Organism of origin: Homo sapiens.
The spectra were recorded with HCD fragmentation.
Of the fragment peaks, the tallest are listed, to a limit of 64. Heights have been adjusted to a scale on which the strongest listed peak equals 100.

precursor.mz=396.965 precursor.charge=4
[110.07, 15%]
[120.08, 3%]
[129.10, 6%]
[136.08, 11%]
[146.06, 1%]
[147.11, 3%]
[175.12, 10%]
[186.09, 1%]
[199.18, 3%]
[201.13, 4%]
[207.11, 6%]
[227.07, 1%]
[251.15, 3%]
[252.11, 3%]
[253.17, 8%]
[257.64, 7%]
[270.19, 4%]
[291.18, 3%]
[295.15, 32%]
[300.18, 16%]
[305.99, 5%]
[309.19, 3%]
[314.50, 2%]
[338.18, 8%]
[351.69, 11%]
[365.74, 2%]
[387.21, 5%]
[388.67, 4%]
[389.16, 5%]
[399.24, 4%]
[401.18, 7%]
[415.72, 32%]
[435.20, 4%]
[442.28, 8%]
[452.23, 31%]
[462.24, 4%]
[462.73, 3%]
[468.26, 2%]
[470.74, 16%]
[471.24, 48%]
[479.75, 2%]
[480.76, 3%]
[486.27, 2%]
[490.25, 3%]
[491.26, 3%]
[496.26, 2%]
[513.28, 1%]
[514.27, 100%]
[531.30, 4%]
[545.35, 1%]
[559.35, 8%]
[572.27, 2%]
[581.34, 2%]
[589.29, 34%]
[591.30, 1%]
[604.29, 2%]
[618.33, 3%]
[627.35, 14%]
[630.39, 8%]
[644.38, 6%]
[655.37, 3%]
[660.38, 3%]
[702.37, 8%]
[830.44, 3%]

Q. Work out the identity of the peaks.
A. 175.12 y1 +R | 338.18 y2 +Y | 452.23 y3 +N | 589.29 y4 +H | 295.15 y4 2+ | 702.37 y5 +L | 351.69 y5 2+ | 387.21 y6 2+ +A | 830.44 y7 +G | 415.72 y7 2+ | 479.75 y8 2+ +Q | 491.26 y12 3+ | 270.19 b2 +IR | 399.24 b3 +E | 514.27 b4 +D | 257.64 b4 2+ | 627.35 b5 +I | 435.20 y3-NH3 | 572.27 y4-NH3 | 471.24 y8-NH3 2+ | 253.17 b2-NH3 | 496.26 b4-H2O | 486.27 a4 | 186.09 internal QG | 251.15 internal LH | 252.11 internal HN | 401.18 internal RED | 110.07 Imm-H | 136.08 Imm-Y

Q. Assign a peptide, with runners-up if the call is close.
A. IREDIQGALHNYR - 99%

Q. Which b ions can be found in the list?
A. b2, b3, b4 and b5.

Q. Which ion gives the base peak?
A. The ion at m/z 514.27 is b4, corresponding to the first 4 residues (IRED), charge 1+.